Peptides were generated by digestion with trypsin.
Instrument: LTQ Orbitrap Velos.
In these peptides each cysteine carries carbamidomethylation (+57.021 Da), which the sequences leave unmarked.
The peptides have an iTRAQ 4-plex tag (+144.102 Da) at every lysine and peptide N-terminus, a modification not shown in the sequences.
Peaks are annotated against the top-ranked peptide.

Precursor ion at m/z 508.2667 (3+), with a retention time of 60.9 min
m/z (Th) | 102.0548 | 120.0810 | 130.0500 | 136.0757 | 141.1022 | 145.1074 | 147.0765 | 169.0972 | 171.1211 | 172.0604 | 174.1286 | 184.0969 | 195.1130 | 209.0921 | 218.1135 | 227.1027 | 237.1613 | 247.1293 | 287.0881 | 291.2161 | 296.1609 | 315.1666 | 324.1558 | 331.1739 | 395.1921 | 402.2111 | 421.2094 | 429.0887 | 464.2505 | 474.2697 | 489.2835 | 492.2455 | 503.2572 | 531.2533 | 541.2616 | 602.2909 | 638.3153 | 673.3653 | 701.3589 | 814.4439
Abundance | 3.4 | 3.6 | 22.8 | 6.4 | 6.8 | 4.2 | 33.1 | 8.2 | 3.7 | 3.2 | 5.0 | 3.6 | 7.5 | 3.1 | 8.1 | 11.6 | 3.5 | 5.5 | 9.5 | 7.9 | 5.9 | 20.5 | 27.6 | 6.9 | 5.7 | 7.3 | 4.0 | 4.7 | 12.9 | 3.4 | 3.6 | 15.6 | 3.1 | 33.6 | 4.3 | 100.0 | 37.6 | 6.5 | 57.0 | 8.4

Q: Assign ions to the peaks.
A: 602.29 b5, 701.36 b6, 638.32 y6, 531.25 b4, 147.08 y1, 324.16 PPE internal, 130.05 y1-NH3, 315.17 y3, 492.25 PPEPA internal, 227.10 PE internal, 814.44 b7, 169.10 AP internal, 218.11 y2, 195.11 PP internal, 402.21 b3, 331.17 b2, 141.10 AP-CO internal, 673.37 a6, 395.19 APPE internal, 541.26 y5, 421.21 PPEP internal, 102.05 imm E, 209.09 PE-H2O internal, 503.26 a4

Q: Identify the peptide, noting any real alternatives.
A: ADAEAVLAPPEPAQ, confident, 99%

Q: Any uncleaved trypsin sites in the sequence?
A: The peptide contains none.